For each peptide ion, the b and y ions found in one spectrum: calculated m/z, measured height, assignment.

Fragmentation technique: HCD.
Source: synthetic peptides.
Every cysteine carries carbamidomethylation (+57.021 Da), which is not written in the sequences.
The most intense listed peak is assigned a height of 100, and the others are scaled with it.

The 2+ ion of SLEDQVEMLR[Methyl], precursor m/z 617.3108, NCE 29
189.13 23 = y1+, 201.12 78 = b2+, 302.22 13 = y2+, 330.17 13 = b3+, 395.22 1 = y6++
433.26 24 = y3+, 445.19 7 = b4+, 452.73 1 = y7++, 517.25 3 = y8++, 562.30 82 = y4+
573.79 3 = y9++, 661.37 64 = y5+, 672.32 6 = b6+, 904.46 91 = y7+, 1033.50 100 = y8+

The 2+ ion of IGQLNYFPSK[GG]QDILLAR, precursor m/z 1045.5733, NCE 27
175.12 3 = y1+, 246.16 5 = y2+, 299.17 16 = b3+, 359.24 5 = y3+, 412.26 4 = b4+
472.32 5 = y4+, 526.30 5 = b5+, 585.41 6 = y5+, 627.86 8 = y10++, 689.36 9 = b6+
700.44 3 = y6+, 701.40 5 = y11++, 782.93 1 = y12++, 828.49 5 = y7+, 836.43 11 = b7+
839.95 6 = y13++, 896.49 7 = y14++, 960.52 2 = y15++, 989.03 8 = y16++, 1070.63 3 = y8+
1157.66 5 = y9+, 1254.72 100 = y10+, 1262.65 1 = b10+, 1401.78 38 = y11+, 1505.74 1 = b12+
1564.85 13 = y12+, 1678.89 10 = y13+, 1791.98 1 = y14+

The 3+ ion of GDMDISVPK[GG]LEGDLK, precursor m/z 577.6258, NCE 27
147.11 3 = y1+, 173.06 5 = b2+, 260.20 12 = y2+, 304.10 2 = b3+, 419.12 8 = b4+
432.25 4 = y4+, 458.76 2 = y7++, 507.28 100 = y8++, 532.21 3 = b5+, 556.82 9 = y9++
561.29 7 = y5+, 600.34 6 = y10++, 619.24 2 = b6+, 656.88 7 = y11++, 674.37 8 = y6+
714.39 7 = y12++, 718.31 2 = b7+, 779.91 5 = y13++, 916.51 2 = y7+, 1013.56 30 = y8+
1112.63 2 = y9+, 1199.66 3 = y10+

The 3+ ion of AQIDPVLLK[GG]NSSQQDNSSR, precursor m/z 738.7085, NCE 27
175.12 7 = y1+, 200.10 89 = b2+, 262.15 4 = y2+, 313.19 12 = b3+, 349.18 5 = y3+
428.21 11 = b4+, 463.23 8 = y4+, 578.25 9 = y5+, 682.81 16 = y11++, 706.31 13 = y6+
739.35 66 = y12++, 795.90 24 = y13++, 834.37 8 = y7+, 845.43 6 = y14++, 893.96 100 = y15++
921.40 17 = y8+, 933.47 3 = b16++, 951.47 41 = y16++, 1008.01 39 = y17++, 1122.48 32 = y10+
1364.61 18 = y11+, 1477.70 12 = y12+, 1590.78 5 = y13+

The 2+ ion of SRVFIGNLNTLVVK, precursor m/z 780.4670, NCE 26
147.11 73 = y1+, 244.14 6 = b2+, 246.18 91 = y2+, 345.25 27 = y3+, 444.26 9 = b8++
458.33 11 = y4+, 501.28 10 = b9++, 551.80 100 = b10++, 603.36 11 = b5+, 608.35 49 = b11++
657.88 44 = b12++, 707.41 10 = b13++, 774.43 19 = b7+, 887.51 14 = b8+, 957.57 15 = y9+
1001.55 11 = b9+, 1102.60 29 = b10+, 1215.68 49 = b11+, 1314.75 82 = b12+, 1413.82 33 = b13+

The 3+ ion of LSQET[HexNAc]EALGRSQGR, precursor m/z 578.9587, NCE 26
175.12 2 = y1+, 201.12 49 = b2+, 329.18 6 = b3+, 330.68 11 = y6++, 360.20 2 = y3+
387.22 7 = y7++, 422.74 22 = y8++, 447.23 8 = y4+, 458.22 9 = b4+, 487.26 19 = y9++
639.33 31 = y10++, 660.35 3 = y6+, 703.85 61 = y11++, 767.88 100 = y12++, 811.39 74 = y13++
844.47 6 = y8+

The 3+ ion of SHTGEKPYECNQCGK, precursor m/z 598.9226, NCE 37
147.11 6 = y1+, 204.13 13 = y2+, 225.10 100 = b2+, 326.15 10 = b3+, 364.16 20 = y3+
383.17 2 = b4+, 492.22 5 = y4+, 512.21 6 = b5+, 578.23 10 = y9++, 595.25 2 = b10++
606.27 9 = y5+, 640.30 4 = b6+, 642.28 7 = y10++, 652.27 2 = b11++, 735.31 4 = y12++
766.30 19 = y6+, 785.83 12 = y13++, 895.34 20 = y7+, 1058.40 14 = y8+, 1155.46 48 = y9+

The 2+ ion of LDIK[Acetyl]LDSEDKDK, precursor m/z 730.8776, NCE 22
147.11 9 = y1+, 229.12 6 = b2+, 262.14 6 = y2+, 342.20 5 = b3+, 390.23 13 = y3+
505.26 5 = y4+, 512.31 28 = b4+, 560.28 21 = y9++, 616.82 100 = y10++, 625.39 12 = b5+
634.30 2 = y5+, 657.82 2 = b11++, 674.34 22 = y11++, 721.34 29 = y6+, 740.42 13 = b6+
836.36 33 = y7+, 949.45 44 = y8+, 1071.52 10 = b9+, 1119.55 24 = y9+, 1199.62 4 = b10+
1232.64 5 = y10+, 1314.64 11 = b11+

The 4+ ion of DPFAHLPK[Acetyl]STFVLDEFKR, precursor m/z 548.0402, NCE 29
175.12 21 = y1+, 213.09 39 = b2+, 225.64 4 = y3++, 303.21 5 = y2+, 347.68 18 = y5++
360.16 5 = b3+, 404.22 29 = y6++, 450.28 19 = y3+, 453.76 28 = y7++, 474.75 20 = b8++
503.61 55 = y12+++, 518.27 5 = b9++, 527.29 51 = y8++, 541.30 10 = y13+++, 568.25 17 = b5+
568.79 4 = b10++, 577.81 22 = y9++, 579.32 35 = y4+, 586.99 21 = y14+++, 610.67 29 = y15+++
621.33 29 = y10++, 642.32 4 = b11++, 659.69 47 = y16+++, 681.34 21 = b6+, 694.35 100 = y5+
706.38 11 = y11++, 754.91 86 = y12++, 807.44 97 = y6+, 811.45 23 = y13++, 879.98 5 = y14++
906.50 34 = y7+, 1053.57 12 = y8+, 1136.57 4 = b10+, 1241.65 5 = y10+, 1283.64 5 = b11+

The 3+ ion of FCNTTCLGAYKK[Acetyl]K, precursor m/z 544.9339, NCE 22
308.11 20 = b2+, 368.72 2 = y6++, 422.15 2 = b3+, 425.26 1 = y7++, 505.28 2 = y8++
523.20 1 = b4+, 555.80 8 = y9++, 606.33 13 = y10++, 608.38 2 = y4+, 663.35 100 = y11++
679.41 1 = y5+, 736.44 5 = y6+, 743.36 31 = y12++, 784.28 1 = b6+, 849.52 1 = y7+

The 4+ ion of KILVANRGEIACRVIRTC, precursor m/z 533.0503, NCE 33
179.05 24 = y1+, 242.19 3 = b2+, 280.10 1 = y2+, 535.61 1 = y13+++, 559.29 7 = y14+++
574.80 4 = y9++, 592.31 17 = y15+++, 630.01 100 = y16+++, 648.35 2 = y5+, 667.70 58 = y17+++
667.84 3 = y11++

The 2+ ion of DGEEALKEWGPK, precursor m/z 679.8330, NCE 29
147.11 8 = y1+, 173.06 14 = b2+, 244.17 23 = y2+, 301.19 31 = y3+, 302.10 39 = b3+
429.25 2 = y7++, 431.14 19 = b4+, 464.77 12 = y8++, 487.27 41 = y4+, 502.18 30 = b5+
529.29 39 = y9++, 593.81 19 = y10++, 615.26 13 = b6+, 616.31 33 = y5+, 622.32 100 = y11++
743.36 2 = b7+, 744.40 59 = y6+, 857.49 47 = y7+, 872.40 17 = b8+, 928.53 50 = y8+
1057.57 25 = y9+, 1115.50 8 = b10+, 1186.61 2 = y10+